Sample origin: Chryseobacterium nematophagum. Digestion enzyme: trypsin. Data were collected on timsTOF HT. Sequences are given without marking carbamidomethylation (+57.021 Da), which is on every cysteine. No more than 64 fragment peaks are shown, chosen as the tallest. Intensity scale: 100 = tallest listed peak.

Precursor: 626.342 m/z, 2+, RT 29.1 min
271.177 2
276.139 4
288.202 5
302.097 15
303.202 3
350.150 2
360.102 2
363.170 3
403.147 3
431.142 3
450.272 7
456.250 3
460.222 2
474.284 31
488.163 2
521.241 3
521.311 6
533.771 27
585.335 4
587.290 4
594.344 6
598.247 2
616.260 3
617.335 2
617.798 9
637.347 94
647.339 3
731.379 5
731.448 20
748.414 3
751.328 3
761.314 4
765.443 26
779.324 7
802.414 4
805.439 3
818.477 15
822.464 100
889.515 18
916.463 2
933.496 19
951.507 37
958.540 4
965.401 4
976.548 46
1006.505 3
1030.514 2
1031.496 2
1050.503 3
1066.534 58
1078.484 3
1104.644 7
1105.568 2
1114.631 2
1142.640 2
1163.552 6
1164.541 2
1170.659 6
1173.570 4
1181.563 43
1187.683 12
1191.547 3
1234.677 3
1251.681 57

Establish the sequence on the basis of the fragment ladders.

The precursor at m/z 626.342 with charge 2+ has a neutral mass of 1250.669 Da.

y ions read from the C-terminal end; the starting point is water plus a proton (19.018):
y 303.202: +284.184 = a gap that fits K + R (order open)
y 450.272: +147.070 = F
y 521.311: +71.039 = A
y 731.448: +210.137 = a gap that fits L/I + P (order open)
y 818.477: +87.029 = S
y 889.515: +71.038 = A
y 976.548: +87.033 = S
y 1104.644: +128.096 = K
Whole peptide (MH+) minus the last y ion: 147.03 = M(+15.99)

b-ion series, N-terminus onward, starting at 1.007 (a proton):
b2 276.139: +275.132 = a gap that fits F + Q, or K + M(+15.99) (order open)
b3 363.170: +87.031 = S
b5 521.241: +158.071 = a gap that fits A + S, or G + T (order open)
b7 731.379: +210.138 = a gap that fits L/I + P (order open)
b8 802.414: +71.035 = A
b10 1006.505: +204.091 = a gap that fits F + G (order open)
b11 1105.568: +99.063 = V
From the final b ion to the full peptide (MH+, water subtracted): 128.10 = K

Joining the ladders at b 1006.505 and y 303.202: 57.02 = G

What the steps support is M(+15.99)KSAS{210.138}AFGVK; they leave the rest open.

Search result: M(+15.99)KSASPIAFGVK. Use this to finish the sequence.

210.138: PI, 210.137 by calculation
Peptide mass: 1250.669 Da (calculated).

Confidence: near certain, 99%
Interpreted peaks: 276.139 is b2 | 303.202 is y3 | 363.170 is b3 | 450.272 is y4 | 521.241 is b5 | 521.311 is y5 | 594.344 is precursor-CH4SO^2 | 617.335 is precursor-H2O^2 | 731.379 is b7 | 731.448 is y7 | 802.414 is b8 | 818.477 is y8 | 889.515 is y9 | 958.540 is y10-H2O | 976.548 is y10 | 1006.505 is b10 | 1104.644 is y11 | 1105.568 is b11 | 1251.681 is precursor